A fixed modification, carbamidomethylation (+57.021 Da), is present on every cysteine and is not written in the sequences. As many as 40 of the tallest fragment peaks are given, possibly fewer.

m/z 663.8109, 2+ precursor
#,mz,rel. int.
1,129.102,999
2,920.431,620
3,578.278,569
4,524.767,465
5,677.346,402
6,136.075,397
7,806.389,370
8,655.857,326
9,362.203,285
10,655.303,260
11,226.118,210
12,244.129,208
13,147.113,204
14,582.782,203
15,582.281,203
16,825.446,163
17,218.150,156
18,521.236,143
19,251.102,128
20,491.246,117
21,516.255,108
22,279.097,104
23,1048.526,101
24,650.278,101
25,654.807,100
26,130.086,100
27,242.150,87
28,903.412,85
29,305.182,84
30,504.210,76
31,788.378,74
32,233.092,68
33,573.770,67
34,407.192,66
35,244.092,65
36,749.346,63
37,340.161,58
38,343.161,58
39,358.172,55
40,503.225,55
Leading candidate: YDKNEVSEGSAK, 99%
Mods: none | Formula: C55H87N15O23 | Matched intensity: 89% | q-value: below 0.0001 | Protein: PorT family protein (CUC04_04365, A0A2G9IFZ3) | Protein's organism: Prevotella intermedia | Residues the ladder does not order: none
Explained peaks:
| m/z | ion |
|---|---|
| 129.10 | y1-H2O |
| 130.09 | y1-NH3 |
| 136.08 | imm Y |
| 147.11 | y1 |
| 218.15 | y2 |
| 244.09 | internal-NE |
| 244.13 | internal-DK |
| 251.10 | a2 |
| 279.10 | b2 |
| 305.18 | y3 |
| 343.16 | internal-NEV |
| 358.17 | internal-DKN |
| 362.20 | y4 |
| 407.19 | b3 |
| 491.25 | y5 |
| 503.23 | b4-H2O |
| 504.21 | b4-NH3 |
| 516.26 | y10-NH3++ |
| 521.24 | b4 |
| 524.77 | y10++ |
| 573.77 | y11-NH3++ |
| 578.28 | y6 |
| 582.28 | y11++ |
| 582.78 | y11++ isotope |
| 650.28 | b5 |
| 654.81 | precursor-H2O++ |
| 655.30 | precursor-NH3++ |
| 677.35 | y7 |
| 749.35 | b6 |
| 788.38 | y8-H2O |
| 806.39 | y8 |
| 903.41 | y9-NH3 |
| 920.43 | y9 |
| 1048.53 | y10 |

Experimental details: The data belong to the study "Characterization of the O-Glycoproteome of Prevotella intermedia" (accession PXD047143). Species of origin: Prevotella intermedia ATCC 25611 = DSM 20706. Protease used: trypsin. MS used: Orbitrap Fusion Lumos.